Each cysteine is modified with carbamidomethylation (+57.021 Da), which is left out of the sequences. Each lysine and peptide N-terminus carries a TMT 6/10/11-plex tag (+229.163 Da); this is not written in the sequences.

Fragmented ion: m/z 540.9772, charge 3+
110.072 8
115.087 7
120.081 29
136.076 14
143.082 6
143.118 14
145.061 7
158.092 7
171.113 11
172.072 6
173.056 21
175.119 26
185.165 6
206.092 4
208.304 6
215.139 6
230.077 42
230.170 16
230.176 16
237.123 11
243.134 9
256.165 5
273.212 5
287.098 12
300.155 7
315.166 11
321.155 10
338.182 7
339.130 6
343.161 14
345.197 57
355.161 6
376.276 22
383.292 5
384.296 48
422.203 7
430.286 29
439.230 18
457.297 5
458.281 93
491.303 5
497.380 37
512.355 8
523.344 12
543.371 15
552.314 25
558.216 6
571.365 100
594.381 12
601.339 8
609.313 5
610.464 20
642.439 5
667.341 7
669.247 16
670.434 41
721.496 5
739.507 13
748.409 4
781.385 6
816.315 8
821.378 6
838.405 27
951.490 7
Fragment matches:
175.119  y1 +R
338.182  y2 +Y
439.230  y3 +T
552.314  y4 +I
667.341  y5 +D
781.385  y6 +N
838.405  y7 +G
951.490  y8 +I
345.197  b1 +D
458.281  b2 +I
571.365  b3 +I
670.434  b4 +V
158.092  y1-NH3
321.155  y2-NH3
422.203  y3-NH3
821.378  y7-NH3
430.286  a2
543.371  a3
642.439  a4
143.118  int. IG-CO
171.113  int. IG
172.072  int. GN
215.139  int. IT
230.077  int. ND
287.098  int. GND
343.161  int. NDI
136.076  immonium Y
230.170  intact tag
Likeliest peptide: DIIVIGNDITYR
Est. probability: 99%
Alternatives: none close
Formula: C70[13C]4H122N17[15N]O22; Precursor mass error: +0.7 ppm; Explained intensity: 60%; Bonds covered: 11 of 11; Source protein: Acetyl-CoA carboxylase 1 (ACACA, Q13085); Location: 1676-1687; Precursor neutral mass: 1619.910 Da; Order not shown by the fragments: none

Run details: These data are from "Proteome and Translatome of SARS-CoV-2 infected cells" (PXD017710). Taxonomy: Homo sapiens. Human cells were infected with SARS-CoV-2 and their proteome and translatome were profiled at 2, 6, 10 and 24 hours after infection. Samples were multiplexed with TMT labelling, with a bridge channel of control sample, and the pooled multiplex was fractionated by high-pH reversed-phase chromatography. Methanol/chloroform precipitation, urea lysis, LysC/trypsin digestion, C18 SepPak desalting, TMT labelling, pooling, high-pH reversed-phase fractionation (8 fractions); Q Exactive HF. Sample details: run type: fraction series; material: cells; fraction: 3. Digestion: trypsin. The fragmentation method was HCD, and the measurements were made on Q Exactive HF.